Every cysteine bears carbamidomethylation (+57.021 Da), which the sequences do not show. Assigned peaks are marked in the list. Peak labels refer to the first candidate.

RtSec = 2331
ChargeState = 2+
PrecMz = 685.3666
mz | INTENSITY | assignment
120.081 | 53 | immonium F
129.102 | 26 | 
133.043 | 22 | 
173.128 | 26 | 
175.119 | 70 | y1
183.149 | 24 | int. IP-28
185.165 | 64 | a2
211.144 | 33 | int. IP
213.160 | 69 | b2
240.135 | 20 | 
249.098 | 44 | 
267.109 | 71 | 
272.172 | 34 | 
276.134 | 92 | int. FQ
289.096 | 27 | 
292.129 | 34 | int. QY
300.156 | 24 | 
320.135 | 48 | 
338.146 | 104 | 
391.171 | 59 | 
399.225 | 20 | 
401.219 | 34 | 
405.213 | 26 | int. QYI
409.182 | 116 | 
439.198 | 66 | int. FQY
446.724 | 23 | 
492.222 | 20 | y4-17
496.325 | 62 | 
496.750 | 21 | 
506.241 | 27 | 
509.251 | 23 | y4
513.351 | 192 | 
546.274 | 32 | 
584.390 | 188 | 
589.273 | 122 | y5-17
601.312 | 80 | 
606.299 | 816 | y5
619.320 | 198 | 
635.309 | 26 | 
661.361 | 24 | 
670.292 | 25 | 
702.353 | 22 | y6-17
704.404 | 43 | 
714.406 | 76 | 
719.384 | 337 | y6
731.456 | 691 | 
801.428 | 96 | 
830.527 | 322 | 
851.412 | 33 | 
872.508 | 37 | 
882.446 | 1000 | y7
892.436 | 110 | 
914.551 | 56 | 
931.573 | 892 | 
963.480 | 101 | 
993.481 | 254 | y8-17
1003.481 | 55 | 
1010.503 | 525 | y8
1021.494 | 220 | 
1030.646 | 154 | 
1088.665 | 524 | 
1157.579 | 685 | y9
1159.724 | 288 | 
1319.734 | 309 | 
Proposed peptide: VLFQYIPNYGR [99%]
Mods: none
Share of listed intensity explained: 44%
Cleavages seen: 7 of 10
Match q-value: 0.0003
Source protein: Clathrin heavy chain (PPAR00522_LOCUS12783, A0A7S0V4E8)
Residues: 1222-1232

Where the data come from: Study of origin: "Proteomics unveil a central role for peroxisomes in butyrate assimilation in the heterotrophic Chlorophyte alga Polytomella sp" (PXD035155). Sample: Polytomella sp. SAG 198.80. Sample details: strain: SAG 198.80; material: cells; medium: HBP medium with butyrate (1 gC/L); time: exponential growth phase. Digestion was done with trypsin. Instrument = Q Exactive HF.